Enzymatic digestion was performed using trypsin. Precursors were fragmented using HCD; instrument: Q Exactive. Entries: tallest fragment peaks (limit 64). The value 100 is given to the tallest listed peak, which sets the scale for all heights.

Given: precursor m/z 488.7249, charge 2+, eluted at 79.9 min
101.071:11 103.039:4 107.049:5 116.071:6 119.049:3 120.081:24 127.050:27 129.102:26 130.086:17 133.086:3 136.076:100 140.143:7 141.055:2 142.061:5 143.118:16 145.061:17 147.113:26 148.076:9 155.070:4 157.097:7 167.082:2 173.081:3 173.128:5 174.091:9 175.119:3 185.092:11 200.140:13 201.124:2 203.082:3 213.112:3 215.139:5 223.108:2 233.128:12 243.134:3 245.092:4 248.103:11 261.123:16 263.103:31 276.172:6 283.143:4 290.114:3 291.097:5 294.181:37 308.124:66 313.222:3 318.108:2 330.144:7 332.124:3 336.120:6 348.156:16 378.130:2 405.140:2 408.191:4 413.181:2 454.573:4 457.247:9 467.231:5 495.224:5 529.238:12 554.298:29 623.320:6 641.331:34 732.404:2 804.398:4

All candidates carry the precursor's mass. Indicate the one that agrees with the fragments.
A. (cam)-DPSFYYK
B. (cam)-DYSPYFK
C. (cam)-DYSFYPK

Chosen: B ((cam)-DYSPYFK).

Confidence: high
Next best: D(cam)YSPYFK - very low
Matched peaks (best match): imm Y (136.076), a2 (308.124), y2 (294.181), y5 (641.331), y4 (554.298), y1-H2O (129.102), y1 (147.113), imm F (120.081), a1 (145.061), y1-NH3 (130.086), internal-PY (261.123), internal-YSP (348.156), internal-PY-CO (233.128), internal-SP (185.092), y3 (457.247), internal-YSP-H2O (330.144), internal-SP-CO (157.097), y2-H2O (276.172), b2 (336.120), y5-H2O (623.320), internal-SPYF (495.224), internal-PYF (408.191), y6 (804.398), b2-H2O (318.108), internal-SP-H2O (167.082), b3-H2O (405.140)